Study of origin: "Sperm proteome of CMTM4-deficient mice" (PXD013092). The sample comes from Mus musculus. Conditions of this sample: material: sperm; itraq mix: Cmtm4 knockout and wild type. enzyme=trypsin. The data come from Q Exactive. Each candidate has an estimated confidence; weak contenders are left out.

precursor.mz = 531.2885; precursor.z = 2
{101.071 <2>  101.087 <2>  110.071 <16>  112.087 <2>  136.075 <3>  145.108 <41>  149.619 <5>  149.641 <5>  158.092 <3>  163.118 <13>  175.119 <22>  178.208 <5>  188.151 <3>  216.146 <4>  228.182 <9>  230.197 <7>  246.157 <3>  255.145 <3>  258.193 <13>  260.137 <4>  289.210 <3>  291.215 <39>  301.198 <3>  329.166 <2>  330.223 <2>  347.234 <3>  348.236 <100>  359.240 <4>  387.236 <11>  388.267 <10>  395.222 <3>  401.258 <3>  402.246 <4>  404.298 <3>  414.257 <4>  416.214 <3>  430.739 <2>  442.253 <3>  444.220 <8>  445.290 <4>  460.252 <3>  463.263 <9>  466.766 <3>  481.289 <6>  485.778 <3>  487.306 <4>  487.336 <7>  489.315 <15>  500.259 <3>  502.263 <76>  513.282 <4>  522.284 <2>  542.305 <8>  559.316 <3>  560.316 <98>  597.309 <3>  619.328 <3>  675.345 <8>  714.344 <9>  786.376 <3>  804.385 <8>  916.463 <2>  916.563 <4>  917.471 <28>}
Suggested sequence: (+144.10)-LEDPDGK(+144.10)
Conf.: 99%
Modifications: an iTRAQ 4-plex tag on the N-terminus and an iTRAQ 4-plex tag on K7; Elemental formula: C40[13C]6H76N10[15N]2O16; Precursor error: -1.9 ppm; Explained intensity: 64%; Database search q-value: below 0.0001; From protein: Transmembrane emp24 domain-containing protein 7 (Tmed7, D3YZZ5); Position in protein: 77-83; Organism: Mus musculus; Order not shown by the fragments: none
Peak assignments: 291.22: y1 | 348.24: y2 | 463.26: y3 | 560.32: y4 | 675.35: y5 | 804.39: y6 | 258.19: b1 | 387.24: b2 | 502.26: b3 | 714.34: b5 | 330.22: y2-H2O | 542.31: y4-H2O | 329.17: y5-H2O²⁺ | 786.38: y6-H2O | 230.20: a1 | 359.24: a2 | 522.28: p-H2O²⁺ | 145.11: intact tag